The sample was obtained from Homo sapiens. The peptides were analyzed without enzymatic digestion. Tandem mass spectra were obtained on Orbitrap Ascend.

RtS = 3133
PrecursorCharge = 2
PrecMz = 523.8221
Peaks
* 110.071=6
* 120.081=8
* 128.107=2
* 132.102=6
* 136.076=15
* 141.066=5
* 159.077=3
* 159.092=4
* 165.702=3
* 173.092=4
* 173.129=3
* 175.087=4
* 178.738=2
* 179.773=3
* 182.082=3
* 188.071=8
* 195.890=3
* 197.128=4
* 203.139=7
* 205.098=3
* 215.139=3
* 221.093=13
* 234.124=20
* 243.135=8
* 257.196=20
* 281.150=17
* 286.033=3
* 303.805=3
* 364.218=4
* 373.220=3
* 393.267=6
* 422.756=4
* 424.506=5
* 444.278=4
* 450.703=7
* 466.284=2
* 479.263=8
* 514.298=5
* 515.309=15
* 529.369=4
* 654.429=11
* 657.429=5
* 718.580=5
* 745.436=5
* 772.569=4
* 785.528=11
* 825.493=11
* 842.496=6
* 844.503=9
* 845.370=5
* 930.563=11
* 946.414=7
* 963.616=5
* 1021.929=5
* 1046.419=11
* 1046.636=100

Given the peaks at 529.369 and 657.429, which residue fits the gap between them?
The spacing of 128.060 matches glutamine (Q), whose residue mass is 128.059.

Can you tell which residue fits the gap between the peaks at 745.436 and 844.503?
That is a gap of 99.067, so it matches valine (V) (residue mass 99.068).

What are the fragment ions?
immonium F: 120.081
y1: 132.102
y2: 203.139
a2: 234.124
b6-H2O++: 364.218
b6++: 373.220
y7++: 393.267
b7++: 422.756
precursor-NH3++: 515.309
y5: 529.369
y6: 657.429
b6: 745.436
y7: 785.528
b7: 844.503
precursor: 1046.636

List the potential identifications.
NFKQKVVAL, secure, 99%

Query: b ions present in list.
b6 and b7.

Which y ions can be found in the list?
y1, y2, y5, y6 and y7.

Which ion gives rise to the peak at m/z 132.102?
That's y1 at m/z 132.102, in other words the last residue (L), charge 1+.

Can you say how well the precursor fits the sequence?
The m/z calculates to 523.8215, so the error is +1.2 ppm.